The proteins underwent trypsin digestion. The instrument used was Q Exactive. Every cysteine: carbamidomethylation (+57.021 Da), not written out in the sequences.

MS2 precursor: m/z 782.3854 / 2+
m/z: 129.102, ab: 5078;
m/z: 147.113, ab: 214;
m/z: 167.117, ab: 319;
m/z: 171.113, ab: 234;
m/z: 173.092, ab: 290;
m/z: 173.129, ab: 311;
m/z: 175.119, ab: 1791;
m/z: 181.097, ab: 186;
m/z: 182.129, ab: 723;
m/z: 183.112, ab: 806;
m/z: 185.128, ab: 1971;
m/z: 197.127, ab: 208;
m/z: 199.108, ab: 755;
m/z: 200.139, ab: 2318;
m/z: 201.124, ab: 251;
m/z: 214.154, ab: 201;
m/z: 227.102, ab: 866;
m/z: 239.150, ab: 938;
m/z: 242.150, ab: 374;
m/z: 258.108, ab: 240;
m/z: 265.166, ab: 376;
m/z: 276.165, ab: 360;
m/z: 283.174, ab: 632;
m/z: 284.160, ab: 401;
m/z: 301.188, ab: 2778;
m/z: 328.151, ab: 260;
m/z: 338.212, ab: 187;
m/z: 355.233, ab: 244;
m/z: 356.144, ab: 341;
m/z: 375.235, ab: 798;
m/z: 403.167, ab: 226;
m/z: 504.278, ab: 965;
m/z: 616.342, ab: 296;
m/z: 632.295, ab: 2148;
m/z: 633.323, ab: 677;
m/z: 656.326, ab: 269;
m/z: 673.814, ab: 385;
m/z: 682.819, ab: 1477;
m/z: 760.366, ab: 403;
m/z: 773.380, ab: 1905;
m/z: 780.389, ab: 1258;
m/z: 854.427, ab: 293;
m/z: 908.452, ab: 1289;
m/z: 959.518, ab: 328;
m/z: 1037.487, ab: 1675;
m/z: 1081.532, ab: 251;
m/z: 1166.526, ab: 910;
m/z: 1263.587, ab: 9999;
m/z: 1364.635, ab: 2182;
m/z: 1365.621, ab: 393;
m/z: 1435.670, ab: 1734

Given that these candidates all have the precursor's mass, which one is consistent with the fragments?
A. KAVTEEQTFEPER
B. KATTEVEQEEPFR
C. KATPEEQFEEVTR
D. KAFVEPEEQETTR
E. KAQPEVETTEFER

C = KATPEEQFEEVTR.

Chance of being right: 99%
Explained peaks:
internal TP-CO 171.11
internal AT 173.09
internal VT-CO 173.13
y1 175.12
internal TP-H2O 181.10
b2-H2O 182.13
b2-NH3 183.11
internal TP 199.11
b2 200.14
internal VT 201.12
internal PE 227.10
internal EQ 258.11
y2 276.17
b3-H2O 283.17
b3-NH3 284.16
b3 301.19
internal TPE 328.15
internal PEE 356.14
y3 375.24
y4 504.28
y10 2+ 632.30
y5 633.32
b6 656.33
y11-H2O 2+ 673.81
y11 2+ 682.82
precursor-H2O 2+ 773.38
y6 780.39
y7 908.45
y8 1037.49
y9 1166.53
y10 1263.59
y11 1364.64
y12 1435.67